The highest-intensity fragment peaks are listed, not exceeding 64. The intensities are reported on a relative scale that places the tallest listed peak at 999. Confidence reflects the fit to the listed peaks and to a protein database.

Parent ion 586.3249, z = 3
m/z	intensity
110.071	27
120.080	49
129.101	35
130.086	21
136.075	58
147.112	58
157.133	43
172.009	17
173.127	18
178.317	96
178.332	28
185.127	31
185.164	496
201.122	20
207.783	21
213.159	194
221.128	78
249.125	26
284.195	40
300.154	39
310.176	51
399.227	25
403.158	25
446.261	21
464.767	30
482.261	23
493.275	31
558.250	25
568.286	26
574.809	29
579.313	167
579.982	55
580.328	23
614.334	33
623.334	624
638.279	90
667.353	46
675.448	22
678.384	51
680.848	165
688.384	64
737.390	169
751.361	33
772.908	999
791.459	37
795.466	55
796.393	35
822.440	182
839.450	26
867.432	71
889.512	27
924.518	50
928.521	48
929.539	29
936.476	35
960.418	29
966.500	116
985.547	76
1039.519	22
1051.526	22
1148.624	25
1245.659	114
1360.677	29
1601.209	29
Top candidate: IVALDPYGHLVPTAYK (confident, 99%)
Modifications: none
Theoretical neutral mass: 1755.9560 Da
Precursor mass error: -1.8 ppm
Explained intensity: 78%
Backbone bonds with an ion: 14 of 15
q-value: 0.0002
Neutral mass: 1755.953 Da
Peak assignments:
147.11 → y1
310.18 → y2
482.26 → y4
579.31 → y5
678.38 → y6
791.46 → y7
928.52 → y8
464.77 → y8^2
985.55 → y9
493.28 → y9^2
1148.62 → y10
574.81 → y10^2
1245.66 → y11
623.33 → y11^2
1360.68 → y12
680.85 → y12^2
737.39 → y13^2
772.91 → y14^2
822.44 → y15^2
213.16 → b2
284.20 → b3
966.50 → b9
129.10 → y1-18
130.09 → y1-17
614.33 → y11-18^2
185.16 → a2
580.33 → parent-18^3
157.13 → int(AL-28)
185.13 → int(AL)
300.15 → int(ALD)
568.29 → int(PYGHL)
667.35 → int(PYGHLV)
110.07 → immonium H
136.08 → immonium Y

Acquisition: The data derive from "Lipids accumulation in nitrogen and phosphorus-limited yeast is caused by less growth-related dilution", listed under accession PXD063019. Organisms in this study: Yarrowia lipolytica and Rhodotorula toruloides. The sample: strain: IFO0880; material: cells; method: label-free data-dependent acquisition, Orbitrap Fusion Lumos. Cleavage enzyme: trypsin. Precursors were fragmented using HCD.